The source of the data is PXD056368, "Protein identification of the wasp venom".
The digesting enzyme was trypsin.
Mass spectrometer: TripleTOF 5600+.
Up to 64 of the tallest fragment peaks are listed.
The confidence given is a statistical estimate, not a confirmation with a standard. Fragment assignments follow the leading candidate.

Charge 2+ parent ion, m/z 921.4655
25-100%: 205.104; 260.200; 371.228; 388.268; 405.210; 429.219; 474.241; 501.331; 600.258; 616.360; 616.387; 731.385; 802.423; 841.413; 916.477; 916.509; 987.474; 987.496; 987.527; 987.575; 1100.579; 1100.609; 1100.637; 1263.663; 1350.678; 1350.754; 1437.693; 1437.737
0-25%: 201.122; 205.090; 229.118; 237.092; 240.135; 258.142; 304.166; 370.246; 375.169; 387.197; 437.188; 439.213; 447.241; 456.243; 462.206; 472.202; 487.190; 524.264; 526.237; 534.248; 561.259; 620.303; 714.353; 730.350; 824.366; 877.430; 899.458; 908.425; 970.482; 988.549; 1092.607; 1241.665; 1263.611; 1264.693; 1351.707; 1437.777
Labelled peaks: int VT = 201.122, int DL = 229.118, int GVT = 258.142, y2+ = 260.200, b3+ = 304.166, y3-NH3+ = 371.228, b4-H2O+ = 387.197, b4+ = 405.210, int DDLQ = 472.202, b5-H2O+ = 474.241, y4+ = 501.331, b6-H2O+ = 561.259, y5+ = 616.360, y6-NH3+ = 714.353, y6+ = 731.385, y7+ = 802.423, y8-NH3+ = 899.458, y8+ = 916.477, y9-NH3+ = 970.482, y9+ = 987.496, y10+ = 1100.609, y11+ = 1263.663, y12+ = 1350.678, y13+ = 1437.737
Peptide call: FGVTSSYLANADDLQIK - confident
Modifications: none | Molecular formula: C82H128N20O28 | Calculated mass: 1840.9207 Da | Bond coverage: 12 of 16 | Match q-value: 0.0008 | Observed mass: 1840.916 Da